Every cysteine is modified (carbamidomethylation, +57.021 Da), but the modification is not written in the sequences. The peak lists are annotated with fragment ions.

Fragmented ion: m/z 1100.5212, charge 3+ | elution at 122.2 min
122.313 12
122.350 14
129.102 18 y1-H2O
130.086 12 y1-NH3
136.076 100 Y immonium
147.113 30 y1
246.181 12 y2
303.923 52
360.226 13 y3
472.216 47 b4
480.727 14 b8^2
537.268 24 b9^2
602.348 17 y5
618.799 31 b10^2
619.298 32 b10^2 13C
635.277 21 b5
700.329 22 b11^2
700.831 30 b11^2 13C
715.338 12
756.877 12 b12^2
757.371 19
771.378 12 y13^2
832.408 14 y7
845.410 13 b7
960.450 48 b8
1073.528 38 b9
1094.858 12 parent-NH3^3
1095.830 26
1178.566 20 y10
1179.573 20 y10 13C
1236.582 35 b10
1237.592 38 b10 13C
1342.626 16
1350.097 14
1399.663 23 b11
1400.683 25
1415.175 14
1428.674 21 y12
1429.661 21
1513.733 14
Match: RAEDYPIDLYYLMDLSYSMKDDLENVK
Est. probability: 99%
Molecular formula: C147H223N33O49S2; Explained intensity: 75%; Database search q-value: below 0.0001; Order not shown by the fragments: R1-D4, P6-I7, M13-D14, S16-Y17, S18-K20, L23-E24

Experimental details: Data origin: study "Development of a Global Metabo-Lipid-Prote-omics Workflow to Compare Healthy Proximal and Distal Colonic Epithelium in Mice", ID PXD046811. The sample derives from Mus musculus. Digestion was done with trypsin. Acquisition: HCD on Q Exactive HF-X.